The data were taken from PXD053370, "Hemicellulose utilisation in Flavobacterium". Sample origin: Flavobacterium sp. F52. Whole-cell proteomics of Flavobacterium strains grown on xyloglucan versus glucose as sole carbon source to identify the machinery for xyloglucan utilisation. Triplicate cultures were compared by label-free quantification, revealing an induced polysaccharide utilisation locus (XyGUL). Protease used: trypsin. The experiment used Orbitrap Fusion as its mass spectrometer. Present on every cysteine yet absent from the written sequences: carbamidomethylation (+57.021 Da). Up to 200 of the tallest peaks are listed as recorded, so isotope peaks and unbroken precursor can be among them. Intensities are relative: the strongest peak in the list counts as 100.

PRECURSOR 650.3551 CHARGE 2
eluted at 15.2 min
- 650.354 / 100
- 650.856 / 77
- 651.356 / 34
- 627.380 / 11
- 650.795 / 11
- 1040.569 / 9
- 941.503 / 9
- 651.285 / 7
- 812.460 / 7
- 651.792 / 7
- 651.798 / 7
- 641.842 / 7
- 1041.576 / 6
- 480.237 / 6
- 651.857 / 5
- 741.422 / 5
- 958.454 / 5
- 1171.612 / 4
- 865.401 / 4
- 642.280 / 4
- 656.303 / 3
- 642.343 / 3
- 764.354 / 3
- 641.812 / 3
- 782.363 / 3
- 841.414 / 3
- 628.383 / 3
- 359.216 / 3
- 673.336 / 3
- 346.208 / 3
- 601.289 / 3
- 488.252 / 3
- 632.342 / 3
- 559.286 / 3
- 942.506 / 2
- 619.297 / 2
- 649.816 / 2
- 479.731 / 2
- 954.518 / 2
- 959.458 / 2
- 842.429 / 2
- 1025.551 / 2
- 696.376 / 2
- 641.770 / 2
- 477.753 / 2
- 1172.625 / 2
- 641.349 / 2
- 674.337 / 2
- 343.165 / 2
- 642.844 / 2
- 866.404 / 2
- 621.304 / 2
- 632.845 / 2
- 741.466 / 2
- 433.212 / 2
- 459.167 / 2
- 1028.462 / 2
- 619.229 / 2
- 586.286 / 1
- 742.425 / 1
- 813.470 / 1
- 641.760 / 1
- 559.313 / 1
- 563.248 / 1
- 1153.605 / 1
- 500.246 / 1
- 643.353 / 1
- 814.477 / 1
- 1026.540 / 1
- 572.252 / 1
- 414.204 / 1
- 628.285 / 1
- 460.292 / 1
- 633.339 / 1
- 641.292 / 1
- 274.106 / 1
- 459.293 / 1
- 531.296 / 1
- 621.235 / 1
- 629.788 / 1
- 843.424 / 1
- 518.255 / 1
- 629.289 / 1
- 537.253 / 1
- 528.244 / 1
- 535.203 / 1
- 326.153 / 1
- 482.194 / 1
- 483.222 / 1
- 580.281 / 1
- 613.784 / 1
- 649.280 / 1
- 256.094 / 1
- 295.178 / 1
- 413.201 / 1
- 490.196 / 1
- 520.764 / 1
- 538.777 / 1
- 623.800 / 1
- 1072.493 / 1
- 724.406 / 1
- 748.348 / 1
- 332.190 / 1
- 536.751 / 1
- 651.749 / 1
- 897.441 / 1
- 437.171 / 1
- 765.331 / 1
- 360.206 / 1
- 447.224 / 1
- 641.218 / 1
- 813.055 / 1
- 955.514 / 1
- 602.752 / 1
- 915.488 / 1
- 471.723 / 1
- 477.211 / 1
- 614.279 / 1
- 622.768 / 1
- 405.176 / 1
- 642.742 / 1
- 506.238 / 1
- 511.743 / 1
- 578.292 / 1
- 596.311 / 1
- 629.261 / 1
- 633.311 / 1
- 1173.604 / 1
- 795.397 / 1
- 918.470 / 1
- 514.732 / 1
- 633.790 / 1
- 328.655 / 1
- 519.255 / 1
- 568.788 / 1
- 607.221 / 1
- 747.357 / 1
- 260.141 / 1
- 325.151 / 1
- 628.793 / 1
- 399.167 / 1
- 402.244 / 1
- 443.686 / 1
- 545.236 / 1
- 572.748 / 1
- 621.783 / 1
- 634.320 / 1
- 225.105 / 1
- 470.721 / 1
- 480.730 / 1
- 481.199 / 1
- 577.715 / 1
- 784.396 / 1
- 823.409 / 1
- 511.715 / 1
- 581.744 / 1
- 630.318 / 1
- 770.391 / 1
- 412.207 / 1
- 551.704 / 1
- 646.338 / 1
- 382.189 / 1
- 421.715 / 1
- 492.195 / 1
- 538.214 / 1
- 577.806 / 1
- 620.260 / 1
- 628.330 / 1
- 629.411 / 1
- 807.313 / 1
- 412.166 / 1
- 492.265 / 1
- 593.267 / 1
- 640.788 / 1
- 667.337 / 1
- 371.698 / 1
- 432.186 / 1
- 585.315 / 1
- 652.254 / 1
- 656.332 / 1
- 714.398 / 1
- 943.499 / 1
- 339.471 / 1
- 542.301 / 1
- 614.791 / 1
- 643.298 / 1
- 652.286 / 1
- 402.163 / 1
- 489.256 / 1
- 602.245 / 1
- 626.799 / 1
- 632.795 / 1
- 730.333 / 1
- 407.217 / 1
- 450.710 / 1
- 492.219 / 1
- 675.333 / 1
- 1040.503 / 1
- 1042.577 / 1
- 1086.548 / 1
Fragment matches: 346.208 (y3 +AQK), 459.293 (y4 +L), 627.380 (y6 +PA), 741.422 (y7 +N), 812.460 (y8 +A), 941.503 (y9 +E), 1040.569 (y10 +V), 1171.612 (y11 +M), 260.141 (b2 +KM), 359.216 (b3 +V), 488.252 (b4 +E), 559.286 (b5 +A), 673.336 (b6 +N), 770.391 (b7 +P), 841.414 (b8 +A), 954.518 (b9 +L), 477.753 (b9 2+), 1025.551 (b10 +A), 1153.605 (b11 +Q), 724.406 (y7-NH3), 577.806 (y11-NH3 2+), 656.303 (b6-NH3), 328.655 (b6-NH3 2+), 823.409 (b8-H2O), 412.207 (b8-H2O 2+), 568.788 (b11-NH3 2+), 531.296 (a5), 641.349 (p-H2O 2+), 641.842 (p-NH3 2+), 650.354 (p 2+), 489.256 (b4 13C), 628.383 (y6 13C), 642.343 (p-NH3 2+ 13C), 642.844 (p-NH3 2+ 13C2), 650.856 (p 2+ 13C), 651.356 (p 2+ 13C2), 674.337 (b6 13C), 742.425 (y7 13C), 813.470 (y8 13C), 814.477 (y8 13C2), 942.506 (y9 13C), 955.514 (b9 13C), 1041.576 (y10 13C), 1042.577 (y10 13C2), 1172.625 (y11 13C)
Proposed sequence: KMVEANPALAQK
Est. probability: 0.99
Modified residues: none
Formula: C56H98N16O17S
Mass error: -4.6 ppm
Explained intensity: 61%
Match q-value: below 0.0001
Order not shown by the fragments: none